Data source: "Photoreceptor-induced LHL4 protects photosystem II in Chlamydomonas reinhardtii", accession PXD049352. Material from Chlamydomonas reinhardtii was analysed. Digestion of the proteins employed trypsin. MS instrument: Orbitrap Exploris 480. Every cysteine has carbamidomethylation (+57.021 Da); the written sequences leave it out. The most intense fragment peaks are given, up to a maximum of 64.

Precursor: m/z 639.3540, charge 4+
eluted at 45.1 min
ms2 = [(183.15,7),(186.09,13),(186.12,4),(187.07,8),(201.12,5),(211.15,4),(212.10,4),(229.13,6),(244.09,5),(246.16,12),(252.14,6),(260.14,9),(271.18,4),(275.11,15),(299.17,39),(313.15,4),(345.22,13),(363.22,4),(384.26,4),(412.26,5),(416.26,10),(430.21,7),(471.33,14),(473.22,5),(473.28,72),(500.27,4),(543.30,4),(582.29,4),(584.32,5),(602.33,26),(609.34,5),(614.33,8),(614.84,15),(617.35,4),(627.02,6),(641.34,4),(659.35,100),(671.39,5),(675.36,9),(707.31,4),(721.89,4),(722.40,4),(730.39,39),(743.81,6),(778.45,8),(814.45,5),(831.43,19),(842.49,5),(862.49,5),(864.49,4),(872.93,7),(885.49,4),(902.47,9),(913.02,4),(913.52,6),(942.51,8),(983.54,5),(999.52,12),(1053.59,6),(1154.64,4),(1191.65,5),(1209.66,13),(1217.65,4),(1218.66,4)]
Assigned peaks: 246.16 is y2, 345.22 is y3, 416.26 is y4, 473.28 is y5, 602.33 is y6, 659.35 is y7, 730.39 is y8, 831.43 is y9, 902.47 is y10, 999.52 is y11, 500.27 is y11²⁺, 1209.66 is y13, 942.51 is y19²⁺, 814.45 is y24³⁺, 299.17 is b3, 412.26 is b4, 543.30 is b5, 671.39 is b6, 983.54 is b9, 1217.65 is b11, 778.45 is b14²⁺, 862.49 is b16²⁺, 913.02 is b17²⁺, 229.13 is y2-NH3, 584.32 is y6-H2O, 641.34 is y7-H2O, 1191.65 is y13-H2O, 271.18 is a3, 384.26 is a4, 183.15 is PL-CO internal, 186.09 is GQ internal, 187.07 is GE internal, 211.15 is PL internal, 212.10 is PN internal, 244.09 is GEG internal, 260.14 is MK internal, 313.15 is PNT internal, 363.22 is PHK internal, 430.21 is GQIM internal, 675.36 is PNTPHK internal, 913.52 is b17²⁺+i, 1218.66 is b11+i
Rank 1: IGQIMKPNTPHKPLPATAGEGAVAR (very high, 99%)
Theoretical neutral mass: 2553.3850 Da
Precursor error: +0.8 ppm
Bonds covered: 18 of 24
Neutral mass: 2553.387 Da